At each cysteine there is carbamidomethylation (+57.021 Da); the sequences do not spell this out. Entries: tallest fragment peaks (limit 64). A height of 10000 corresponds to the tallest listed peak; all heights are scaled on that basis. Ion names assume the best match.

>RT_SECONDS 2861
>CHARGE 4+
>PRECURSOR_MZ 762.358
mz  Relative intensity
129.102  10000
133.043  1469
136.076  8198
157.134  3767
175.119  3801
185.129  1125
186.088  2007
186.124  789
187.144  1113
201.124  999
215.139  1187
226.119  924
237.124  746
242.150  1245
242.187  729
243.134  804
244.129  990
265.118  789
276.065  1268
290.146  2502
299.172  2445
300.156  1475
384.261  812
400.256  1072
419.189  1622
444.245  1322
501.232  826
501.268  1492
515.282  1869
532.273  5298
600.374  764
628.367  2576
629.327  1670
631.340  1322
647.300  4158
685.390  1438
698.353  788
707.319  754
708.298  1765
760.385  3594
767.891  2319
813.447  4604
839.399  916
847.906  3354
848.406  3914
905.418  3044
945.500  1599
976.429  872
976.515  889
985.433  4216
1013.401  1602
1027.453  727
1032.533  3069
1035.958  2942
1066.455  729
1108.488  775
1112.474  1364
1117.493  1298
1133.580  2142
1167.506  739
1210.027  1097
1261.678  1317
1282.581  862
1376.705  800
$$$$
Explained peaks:
133.043 → imm C(cam)
136.076 → imm Y
157.134 → a2+
175.119 → y1+
185.129 → b2+
186.088 → GQ internal
186.124 → GK internal
215.139 → IE-CO internal
237.124 → YT-CO internal
242.187 → LK internal
243.134 → IE internal
244.129 → DK internal
265.118 → YT internal
276.065 → CD internal
290.146 → y2+
299.172 → IGQ internal
400.256 → b4+
419.189 → y3+
444.245 → LKSD internal
515.282 → b5+
532.273 → y4+
600.374 → a6+
628.367 → b6+
631.340 → y11++
647.300 → y5+
685.390 → b7+
760.385 → y6+
767.891 → y14++
813.447 → b8+
839.399 → y15-NH3++
847.906 → y15++
848.406 → y15++ M+1
905.418 → y16++
945.500 → y8+
976.429 → y17-H2O++
976.515 → b9+
985.433 → y17++
1027.453 → y18-NH3++
1032.533 → y9+
1035.958 → y18++
1108.488 → y19-H2O++
1117.493 → y19++
1133.580 → y10+
1210.027 → y21++
1261.678 → y11+
1376.705 → y12+
Best match: ALKSDIGQYTCDCGTDKTSGKLDIEDR (0.99)
Protein: Titin (TTN, Q8WZ42)
Protein's organism: Homo sapiens
Neutral mass: 3045.403 Da
Stretches of unproven order: A1-L2, K3-S4, G14-T15, G20-K21

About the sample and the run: Sample organism: Homo sapiens. Sample details: clinical group: histologically normal; time: fetal; material: heart; extract: basic reversed-phase peptide fractionation; method: basic reversed-phase fractionation, LTQ Orbitrap Elite; fraction: 22. Digestion enzyme: trypsin. Fragmentation | HCD.